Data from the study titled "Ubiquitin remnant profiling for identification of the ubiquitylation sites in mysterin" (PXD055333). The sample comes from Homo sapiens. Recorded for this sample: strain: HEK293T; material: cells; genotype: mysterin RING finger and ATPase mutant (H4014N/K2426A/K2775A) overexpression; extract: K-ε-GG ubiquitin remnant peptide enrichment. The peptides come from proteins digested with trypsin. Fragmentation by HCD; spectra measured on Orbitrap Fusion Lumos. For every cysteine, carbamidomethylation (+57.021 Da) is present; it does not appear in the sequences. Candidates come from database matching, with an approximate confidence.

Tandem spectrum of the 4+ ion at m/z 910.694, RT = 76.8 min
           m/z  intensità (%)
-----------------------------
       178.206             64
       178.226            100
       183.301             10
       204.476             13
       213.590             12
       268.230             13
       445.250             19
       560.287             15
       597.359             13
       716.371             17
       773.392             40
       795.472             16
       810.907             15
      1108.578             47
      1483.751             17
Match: K(gg)CFSIDNPGYEPEVVAVHPGGDTVAIGGVDGNVR
Assignment confidence: 60%
Fragment annotation: 445.250 is y4, 560.287 is y5, 716.371 is y7, 773.392 is y8, 810.907 is y17²⁺, 1483.751 is y16